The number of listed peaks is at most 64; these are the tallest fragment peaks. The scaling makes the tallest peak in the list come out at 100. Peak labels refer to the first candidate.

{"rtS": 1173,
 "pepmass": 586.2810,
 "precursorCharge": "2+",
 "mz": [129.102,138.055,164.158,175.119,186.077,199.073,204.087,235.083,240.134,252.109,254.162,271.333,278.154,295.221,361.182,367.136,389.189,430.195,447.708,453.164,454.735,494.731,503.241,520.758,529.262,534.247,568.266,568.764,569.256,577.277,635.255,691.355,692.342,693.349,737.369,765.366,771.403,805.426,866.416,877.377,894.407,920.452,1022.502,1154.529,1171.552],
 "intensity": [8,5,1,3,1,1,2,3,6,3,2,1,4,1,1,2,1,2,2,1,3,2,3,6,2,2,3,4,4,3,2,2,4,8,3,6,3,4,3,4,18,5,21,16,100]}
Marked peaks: 278.154: y2+ +KM, 805.426: y6+, 920.452: y7+ +D, 529.262: y8++ +H, 252.109: b2+ +NH, 367.136: b3+ +D, 765.366: b6+ +REI, 894.407: b7+ +E, 447.708: b7++, 1022.502: b8+ +K, 389.189: y3-H2O+, 235.083: b2-NH3+, 635.255: b5-NH3+, 877.377: b7-NH3+, 503.241: b8-NH3++, 737.369: a6+, 866.416: a7+, 577.277: precursor-H2O++, 1171.552: precursor+
Top candidate: NHDREIEKM [secure]
PTMs: none | Formula: C47H78N16O17S | Calculated monoisotopic mass: 1170.5452 Da | Cleavages seen: 6 of 8 | From protein: Exocyst complex component 6B (EXOC6B, Q9Y2D4) | Residues: 59-67 | Observed mass: 1170.547 Da | Residues the ladder does not order: R4-I6

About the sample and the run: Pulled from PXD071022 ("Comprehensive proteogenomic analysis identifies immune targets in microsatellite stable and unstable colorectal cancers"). Sample: Homo sapiens. No protease digestion was performed before the peptides were measured. Mass spectrometer used: Orbitrap Ascend.